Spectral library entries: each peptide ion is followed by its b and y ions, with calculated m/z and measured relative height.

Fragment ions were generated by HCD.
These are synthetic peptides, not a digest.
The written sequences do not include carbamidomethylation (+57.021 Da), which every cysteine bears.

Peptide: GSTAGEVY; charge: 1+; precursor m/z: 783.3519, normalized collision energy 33
145.061=13 [b2]
182.081=71 [y1]
246.108=31 [b3]
281.150=76 [y2]
317.146=60 [b4]
374.167=27 [b5]
503.210=100 [b6]
538.251=16 [y5]
602.278=38 [b7]

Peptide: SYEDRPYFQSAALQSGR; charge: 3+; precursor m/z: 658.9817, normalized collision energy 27
175.119=4 [y1]
232.140=6 [y2]
251.103=43 [b2]
280.661=9 [y5++]
316.180=4 [y6++]
319.172=27 [y3]
351.698=3 [y7++]
380.145=6 [b3]
395.214=3 [y8++]
447.231=60 [y4]
456.198=4 [b7++]
459.244=3 [y9++]
495.172=1 [b4]
529.733=14 [b8++]
560.315=67 [y5]
593.762=27 [b9++]
631.352=100 [y6]
637.278=19 [b10++]
651.273=14 [b5]
662.836=3 [y12++]
672.796=10 [b11++]
702.389=44 [y7]
708.315=11 [b12++]
740.886=7 [y13++]
789.421=80 [y8]
798.400=27 [y14++]
862.921=99 [y15++]
911.389=20 [b7]
917.480=13 [y9]
944.453=3 [y16++]
1058.458=24 [b8]
1064.548=1 [y10]
1186.516=10 [b9]
1273.548=4 [b10]
1344.585=3 [b11]
1415.623=6 [b12]

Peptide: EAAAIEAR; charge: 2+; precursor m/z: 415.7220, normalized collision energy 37
175.119=100 [y1]
201.087=11 [b2]
246.156=91 [y2]
272.124=10 [b3]
375.199=70 [y3]
488.283=69 [y4]
559.320=51 [y5]
630.357=43 [y6]
701.394=8 [y7]

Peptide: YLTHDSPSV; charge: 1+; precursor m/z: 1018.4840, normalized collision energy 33
277.155=26 [b2]
302.171=20 [y3]
389.203=13 [y4]
515.261=14 [b4]
630.288=100 [b5]
641.289=51 [y6]
717.320=68 [b6]
742.337=26 [y7]

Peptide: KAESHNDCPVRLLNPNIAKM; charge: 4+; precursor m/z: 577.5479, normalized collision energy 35
150.058=50 [y1]
200.139=54 [b2]
277.140=12 [b5++]
278.153=71 [y2]
329.182=12 [b3]
334.162=12 [b6++]
337.189=25 [y6++]
349.190=25 [y3]
391.675=29 [b7++]
432.203=4 [b11+++]
462.274=8 [y4]
469.898=8 [b12+++]
471.690=12 [b8++]
507.593=8 [b13+++]
545.607=67 [b14+++]
553.273=17 [b5]
576.317=8 [y5]
615.972=8 [b16+++]
647.802=4 [b11++]
660.336=8 [y17+++]
673.370=12 [y6]
683.405=17 [y12++]
704.344=8 [b12++]
727.030=8 [y19+++]
760.886=21 [b13++]
763.421=8 [y13++]
782.343=8 [b7]
817.907=100 [b14++]
923.455=46 [b16++]